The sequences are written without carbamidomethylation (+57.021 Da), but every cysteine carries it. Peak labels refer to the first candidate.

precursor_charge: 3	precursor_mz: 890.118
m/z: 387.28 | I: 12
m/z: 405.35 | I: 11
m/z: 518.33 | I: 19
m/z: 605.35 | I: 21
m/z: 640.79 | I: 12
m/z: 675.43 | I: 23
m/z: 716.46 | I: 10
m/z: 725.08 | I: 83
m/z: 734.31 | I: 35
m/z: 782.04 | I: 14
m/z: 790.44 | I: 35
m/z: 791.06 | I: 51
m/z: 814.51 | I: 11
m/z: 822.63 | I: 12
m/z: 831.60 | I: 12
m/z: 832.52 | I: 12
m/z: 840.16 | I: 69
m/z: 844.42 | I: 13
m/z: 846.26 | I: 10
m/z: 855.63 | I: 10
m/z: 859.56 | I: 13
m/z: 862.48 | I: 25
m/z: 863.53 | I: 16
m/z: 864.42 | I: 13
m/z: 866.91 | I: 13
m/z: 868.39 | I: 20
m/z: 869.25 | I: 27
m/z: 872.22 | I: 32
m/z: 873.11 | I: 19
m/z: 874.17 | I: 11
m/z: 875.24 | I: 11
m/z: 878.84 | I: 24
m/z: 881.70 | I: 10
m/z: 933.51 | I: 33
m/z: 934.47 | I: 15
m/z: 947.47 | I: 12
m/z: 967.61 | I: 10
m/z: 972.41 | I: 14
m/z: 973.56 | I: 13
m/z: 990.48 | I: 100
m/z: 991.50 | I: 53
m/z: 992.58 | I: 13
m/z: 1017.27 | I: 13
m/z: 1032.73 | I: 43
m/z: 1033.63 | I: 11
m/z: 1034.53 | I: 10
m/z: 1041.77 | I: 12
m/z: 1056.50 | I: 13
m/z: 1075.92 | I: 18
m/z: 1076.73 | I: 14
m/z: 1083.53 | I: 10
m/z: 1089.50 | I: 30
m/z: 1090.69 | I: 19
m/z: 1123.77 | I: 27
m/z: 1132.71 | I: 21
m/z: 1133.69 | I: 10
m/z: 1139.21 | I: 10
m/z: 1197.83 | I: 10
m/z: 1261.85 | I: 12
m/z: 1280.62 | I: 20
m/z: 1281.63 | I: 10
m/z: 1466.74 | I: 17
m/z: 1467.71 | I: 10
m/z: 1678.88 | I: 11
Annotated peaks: 387.28 -> y3-H2O+, 405.35 -> y3+, 518.33 -> y4+, 605.35 -> y5+, 675.43 -> b12-H2O++, 725.08 -> b13-H2O++, 734.31 -> y6+, 790.44 -> b14++, 814.51 -> b7-H2O+, 840.16 -> b15++, 844.42 -> y7-H2O+, 859.56 -> b16-H2O++, 862.48 -> y7+, 863.53 -> y7+ iso1, 868.39 -> b16++, 933.51 -> y8+, 934.47 -> y8+ iso1, 947.47 -> b8+, 990.48 -> y9+, 991.50 -> y9+ iso1, 1032.73 -> b19++, 1075.92 -> b20++, 1083.53 -> y20++, 1089.50 -> y10+, 1090.69 -> y10+ iso1, 1123.77 -> b21-H2O++, 1132.71 -> b21++, 1261.85 -> b23++ or y23-H2O++, 1280.62 -> b11+, 1281.63 -> b11+ iso1, 1466.74 -> b13+, 1467.71 -> b13+ iso1, 1678.88 -> b15+
Rank 1: QDFLNTLDSFVSVLVGAQESLEEK [0.99]
Formula: C118H186N28O42 | Monoisotopic mass: 2667.3279 Da | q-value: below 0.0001 | Neutral mass: 2667.332 Da

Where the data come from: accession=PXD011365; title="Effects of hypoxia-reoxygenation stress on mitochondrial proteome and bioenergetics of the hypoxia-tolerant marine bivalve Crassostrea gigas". The sample derives from Magallana gigas. The sample: material: gill mitochondria; extract: phosphoprotein-enriched mitochondrial proteins. Enzyme: trypsin. The fragment scans are low resolution (about ±0.5 m/z).